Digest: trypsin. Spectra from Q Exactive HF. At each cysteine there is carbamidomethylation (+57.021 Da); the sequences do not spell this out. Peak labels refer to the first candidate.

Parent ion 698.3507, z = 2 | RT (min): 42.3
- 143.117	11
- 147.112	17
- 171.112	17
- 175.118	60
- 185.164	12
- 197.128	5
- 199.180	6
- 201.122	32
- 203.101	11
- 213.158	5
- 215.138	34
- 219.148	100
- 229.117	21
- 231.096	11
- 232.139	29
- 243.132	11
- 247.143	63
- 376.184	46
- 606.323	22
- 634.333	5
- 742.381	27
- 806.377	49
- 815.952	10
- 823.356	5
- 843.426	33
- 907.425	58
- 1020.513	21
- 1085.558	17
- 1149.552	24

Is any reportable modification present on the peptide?
Yes. Modification list: oxidation on M8.

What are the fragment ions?
175.118 y1, 232.139 y2, 634.333 y6, 806.377 y8, 907.425 y9, 1020.513 y10, 1149.552 y11, 247.143 b2, 376.184 b3, 742.381 y8-CH4SO, 843.426 y9-CH4SO, 1085.558 y11-CH4SO, 219.148 a2, 143.117 int(IG-CO), 171.112 int(IG), 197.128 int(LT-H2O), 201.122 int(VE-CO), 215.138 int(LT), 229.117 int(VE), 243.132 int(EL)

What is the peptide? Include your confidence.
  FVELTGDM(ox)AAIGR 0.99

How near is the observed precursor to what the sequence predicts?
The theoretical m/z is 698.3505, which gives an error of +0.3 ppm.

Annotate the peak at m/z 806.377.
Peak m/z 806.377 -> y8: the last 8 residues (GDMAAIGR), charge 1+.